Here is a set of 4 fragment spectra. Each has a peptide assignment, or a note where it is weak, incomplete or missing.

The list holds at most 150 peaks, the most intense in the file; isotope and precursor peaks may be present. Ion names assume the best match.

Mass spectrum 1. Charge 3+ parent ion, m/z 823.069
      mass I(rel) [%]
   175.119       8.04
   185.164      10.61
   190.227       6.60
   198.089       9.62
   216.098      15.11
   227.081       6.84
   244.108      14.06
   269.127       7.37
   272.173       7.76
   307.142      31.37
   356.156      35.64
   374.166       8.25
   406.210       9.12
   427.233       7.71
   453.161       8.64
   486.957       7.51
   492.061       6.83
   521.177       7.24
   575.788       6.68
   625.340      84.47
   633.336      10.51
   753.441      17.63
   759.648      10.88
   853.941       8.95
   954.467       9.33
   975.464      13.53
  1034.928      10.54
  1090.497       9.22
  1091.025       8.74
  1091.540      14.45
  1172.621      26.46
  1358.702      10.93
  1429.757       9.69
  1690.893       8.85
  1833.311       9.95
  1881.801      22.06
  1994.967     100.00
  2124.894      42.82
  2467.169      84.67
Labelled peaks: y1 (175.119), y2 (272.173), y6 (625.340), y7 (753.441), y10 (1172.621), y11 (1358.702), y12 (1429.757), y16 2+ (954.467), y17 (1994.967), y19 2+ (1091.025), b4 (374.166), b3-H2O (269.127), b4-H2O (356.156), int. SQ-H2O (198.089), int. SQ (216.098), int. SS(+27.99)SY (453.161)
Top candidate: ASQSVSS(+27.99)SYLAWYQQKPGQAPR [40%]; or ASQSVSSS(+27.99)YLAWYQQKPGQAPR [40%]; or ASQSVS(+27.99)SSYLAWYQQKPGQAPR [5%]
The peaks do not settle the modification site.

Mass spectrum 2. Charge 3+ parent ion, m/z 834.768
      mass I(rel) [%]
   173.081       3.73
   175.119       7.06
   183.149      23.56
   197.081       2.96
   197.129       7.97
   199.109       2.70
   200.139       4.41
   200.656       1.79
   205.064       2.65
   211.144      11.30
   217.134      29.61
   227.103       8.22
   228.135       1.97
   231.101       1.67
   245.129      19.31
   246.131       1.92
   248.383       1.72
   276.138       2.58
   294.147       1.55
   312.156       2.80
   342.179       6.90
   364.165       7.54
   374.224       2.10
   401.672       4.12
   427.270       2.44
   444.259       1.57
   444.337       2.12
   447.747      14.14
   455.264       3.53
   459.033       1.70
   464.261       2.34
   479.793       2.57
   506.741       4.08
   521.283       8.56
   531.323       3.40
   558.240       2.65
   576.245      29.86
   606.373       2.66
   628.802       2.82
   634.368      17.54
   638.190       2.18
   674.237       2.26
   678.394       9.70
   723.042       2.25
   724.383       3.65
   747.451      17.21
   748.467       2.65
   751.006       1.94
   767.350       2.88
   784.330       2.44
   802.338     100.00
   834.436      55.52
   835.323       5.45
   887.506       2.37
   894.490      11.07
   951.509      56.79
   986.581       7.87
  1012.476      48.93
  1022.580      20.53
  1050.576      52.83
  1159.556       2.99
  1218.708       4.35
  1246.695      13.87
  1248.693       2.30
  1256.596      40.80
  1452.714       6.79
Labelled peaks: y3 (364.165), y5 (576.245), y7 (802.338), y7 2+ (401.672), y9 (1012.476), y9 2+ (506.741), y10 (1159.556), y11 (1256.596), y11 2+ (628.802), y13 (1452.714), b2 (228.135), b4 (464.261), b5 (521.283), b6 (634.368), b7 (747.451), b8 (894.490), b8 2+ (447.747), b9 (951.509), b10 (1050.576), b12 (1246.695), y5-H2O (558.240), y7-H2O (784.330), b9-CH4SO (887.506), b10-CH4SO (986.581), a2 (200.139), a6 (606.373), a10 (1022.580), a12 (1218.708), int. PI-CO (183.149), int. VP (197.129), int. PE-CO (199.109), int. M(+15.99)G (205.064), int. PI (211.144), int. PF-CO (217.134), int. PE (227.103), int. PF (245.129), int. PFP (342.179), int. PFPI (455.264), int. PF M+1 (246.131)
Top candidate: (+57.02)-AVVHGILM(+15.99)GVPVPFPIPEPDGC(+57.02)K [55%]; or AVVH(+57.02)GILM(+15.99)GVPVPFPIPEPDGC(+57.02)K [10%]
The peaks do not settle the modification site.

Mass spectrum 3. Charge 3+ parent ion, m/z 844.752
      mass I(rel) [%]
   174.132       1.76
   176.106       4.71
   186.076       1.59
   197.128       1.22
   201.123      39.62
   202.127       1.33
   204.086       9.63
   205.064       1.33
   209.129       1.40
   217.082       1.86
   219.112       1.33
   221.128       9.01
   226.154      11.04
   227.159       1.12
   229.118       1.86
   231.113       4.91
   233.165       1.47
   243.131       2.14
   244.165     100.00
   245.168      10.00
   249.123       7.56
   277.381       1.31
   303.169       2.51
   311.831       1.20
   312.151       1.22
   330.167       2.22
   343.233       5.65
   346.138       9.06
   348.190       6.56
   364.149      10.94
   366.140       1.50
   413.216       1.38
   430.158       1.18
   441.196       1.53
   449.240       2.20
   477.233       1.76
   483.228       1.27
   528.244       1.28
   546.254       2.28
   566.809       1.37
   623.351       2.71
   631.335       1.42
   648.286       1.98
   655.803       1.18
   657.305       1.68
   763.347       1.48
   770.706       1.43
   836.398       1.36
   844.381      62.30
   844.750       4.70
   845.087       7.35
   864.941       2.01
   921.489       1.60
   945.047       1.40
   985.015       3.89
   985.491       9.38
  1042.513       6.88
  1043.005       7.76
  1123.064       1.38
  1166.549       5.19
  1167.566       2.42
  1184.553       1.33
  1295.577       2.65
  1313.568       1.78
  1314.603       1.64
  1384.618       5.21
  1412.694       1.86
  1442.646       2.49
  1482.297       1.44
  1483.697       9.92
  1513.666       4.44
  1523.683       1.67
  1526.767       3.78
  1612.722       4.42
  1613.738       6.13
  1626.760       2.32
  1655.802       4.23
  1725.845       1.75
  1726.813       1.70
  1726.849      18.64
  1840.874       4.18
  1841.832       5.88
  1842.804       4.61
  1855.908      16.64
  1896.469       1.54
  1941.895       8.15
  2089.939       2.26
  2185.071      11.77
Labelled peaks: y2 (244.165), y3 (343.233), y13 (1526.767), y14 (1655.802), y15 (1726.849), y16 (1855.908), y17 2+ (985.015), y18 2+ (1042.513), y19 (2185.071), y20 2+ (1166.549), b2 (201.123), b3 (348.190), b4 (449.240), y2-H2O (226.154), b5-H2O (546.254), b21-H2O 2+ (1184.553), p 3+ (844.750), int. VP (197.128), int. TD (217.082), int. AF (219.112), int. FT-CO (221.128), int. DL (229.118), int. FT-H2O (231.113), int. LE (243.131), int. FT (249.123), int. TDL (330.167), int. FTD-H2O (346.138), int. FTD (364.149), int. AEND (430.158), int. LFTD (477.233), b2 M+1 (202.127), y2-H2O M+1 (227.159), y2 M+1 (245.168), p 3+ M+1 (845.087), y18 2+ M+1 (1043.005)
Top candidate: SLFTDLEAENDVLH(+57.02)C(+57.02)VAFAVPK [30%]; or SLFTDLEAEND(+57.02)VLHC(+57.02)VAFAVPK [5%]
The peaks do not settle the modification site.

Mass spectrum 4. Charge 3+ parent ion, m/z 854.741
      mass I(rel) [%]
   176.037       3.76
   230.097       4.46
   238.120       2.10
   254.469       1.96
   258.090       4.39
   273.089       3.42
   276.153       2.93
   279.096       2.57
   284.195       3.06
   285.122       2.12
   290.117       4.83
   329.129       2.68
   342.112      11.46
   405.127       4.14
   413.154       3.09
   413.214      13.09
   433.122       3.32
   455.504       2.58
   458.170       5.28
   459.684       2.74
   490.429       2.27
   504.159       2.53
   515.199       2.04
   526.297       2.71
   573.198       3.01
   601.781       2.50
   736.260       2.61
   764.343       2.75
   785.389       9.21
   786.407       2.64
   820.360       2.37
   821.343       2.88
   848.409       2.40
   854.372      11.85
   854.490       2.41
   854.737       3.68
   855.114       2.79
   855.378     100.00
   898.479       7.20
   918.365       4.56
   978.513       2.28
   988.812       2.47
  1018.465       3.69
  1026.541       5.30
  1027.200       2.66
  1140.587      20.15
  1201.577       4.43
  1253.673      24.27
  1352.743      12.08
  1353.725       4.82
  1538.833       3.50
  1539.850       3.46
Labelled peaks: y2 (276.153), y3 (413.214), y4 (526.297), y6 (785.389), y7 (898.479), y8 (1026.541), y9 (1140.587), y10 (1253.673), y11 (1352.743), y13 (1538.833), b1 (176.037), b2 (273.089), b3 (433.122), b4 (504.159), a3 (405.127), p 3+ (854.737), int. PC(+57.02)-CO (230.097), int. PC(+57.02) (258.090), int. DY (279.096), int. PC(+57.02)A (329.129), int. PC(+57.02)AE (458.170), int. PC(+57.02)AED (573.198), int. PC(+57.02)AEDY (736.260)
Top candidate: (+27.99)-M(+15.99)PC(+57.02)AEDYLSVVLNQLC(+57.02)VLHEK [85%]

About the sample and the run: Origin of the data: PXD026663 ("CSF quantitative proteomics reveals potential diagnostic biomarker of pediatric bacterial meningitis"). This one is from Homo sapiens. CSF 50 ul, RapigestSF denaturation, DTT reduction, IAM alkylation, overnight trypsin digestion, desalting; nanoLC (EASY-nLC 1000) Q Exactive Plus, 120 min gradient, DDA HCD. Digestion protease: trypsin. Peaks come from MaxQuant's processed lists, in which most multiply charged fragments are given as 1+.